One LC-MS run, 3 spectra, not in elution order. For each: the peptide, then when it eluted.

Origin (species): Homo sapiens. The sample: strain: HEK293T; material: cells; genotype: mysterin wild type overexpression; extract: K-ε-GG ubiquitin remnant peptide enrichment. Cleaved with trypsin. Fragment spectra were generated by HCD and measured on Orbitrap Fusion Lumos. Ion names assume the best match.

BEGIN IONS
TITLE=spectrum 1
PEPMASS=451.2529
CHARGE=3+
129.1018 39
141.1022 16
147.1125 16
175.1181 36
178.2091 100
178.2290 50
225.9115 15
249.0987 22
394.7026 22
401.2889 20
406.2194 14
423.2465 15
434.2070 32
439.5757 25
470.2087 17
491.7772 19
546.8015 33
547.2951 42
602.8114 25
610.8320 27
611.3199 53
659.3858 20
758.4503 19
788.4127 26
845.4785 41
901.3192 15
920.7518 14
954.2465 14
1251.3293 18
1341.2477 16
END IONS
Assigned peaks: 175.1181: y1; 401.2889: y3; 758.4503: y5; 845.4785: y6; 423.2465: y6++; 491.7772: y7++; 546.8015: y8-H2O++; 547.2951: y8-NH3++; 610.8320: y9-H2O++; 611.3199: y9-NH3++
Proposed peptide: LQQHSDK[+114.0429]IIR - very strong, 99%
tR = 34.0 min

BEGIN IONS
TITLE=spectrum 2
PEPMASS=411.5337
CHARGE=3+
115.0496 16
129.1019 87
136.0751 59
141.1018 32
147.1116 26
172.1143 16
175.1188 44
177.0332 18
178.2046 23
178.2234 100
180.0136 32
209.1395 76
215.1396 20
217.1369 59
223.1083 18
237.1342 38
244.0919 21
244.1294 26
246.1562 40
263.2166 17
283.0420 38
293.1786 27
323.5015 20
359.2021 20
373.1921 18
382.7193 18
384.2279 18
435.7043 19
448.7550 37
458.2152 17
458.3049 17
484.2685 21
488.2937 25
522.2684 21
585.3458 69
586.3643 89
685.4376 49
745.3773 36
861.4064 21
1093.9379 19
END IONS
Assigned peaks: 175.1188: y1; 246.1562: y2; 488.2937: y3; 585.3458: y4; 293.1786: y4++; 745.3773: y5; 373.1921: b3; 217.1369: a2
Proposed peptide: MLQDC[+57.0215]PK[+114.0429]AR - very strong, 99%
tR = 36.3 min

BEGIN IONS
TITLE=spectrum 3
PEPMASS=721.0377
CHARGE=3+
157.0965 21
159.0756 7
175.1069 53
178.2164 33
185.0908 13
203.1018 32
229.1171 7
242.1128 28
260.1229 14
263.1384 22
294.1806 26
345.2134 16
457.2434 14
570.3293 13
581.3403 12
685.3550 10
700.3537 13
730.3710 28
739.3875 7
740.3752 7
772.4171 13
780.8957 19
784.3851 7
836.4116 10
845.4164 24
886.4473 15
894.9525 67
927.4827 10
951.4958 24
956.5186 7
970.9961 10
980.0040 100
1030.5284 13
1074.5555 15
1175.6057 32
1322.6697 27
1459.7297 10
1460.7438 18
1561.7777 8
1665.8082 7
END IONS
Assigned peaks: 294.1806: y2; 457.2434: y3; 570.3293: y4; 685.3550: y5; 927.4827: y6; 1074.5555: y7; 1175.6057: y8; 1322.6697: y9; 1459.7297: y10; 730.3710: y10++; 780.8957: y11++; 845.4164: y12++; 894.9525: y13++; 951.4958: y14++; 980.0040: y15++; 1030.5284: y16++; 203.1018: b2; 260.1229: b3; 836.4116: y12-H2O++; 886.4473: y13-NH3++; 970.9961: y15-H2O++; 185.0908: b2-H2O; 242.1128: b3-H2O; 175.1069: a2; 159.0756: int(TG); 229.1171: int(VE); 1460.7438: y10 isotope
Proposed peptide: TTGIVETHFTFK[+114.0429]DLYFK - very strong, 99%
tR = 77.8 min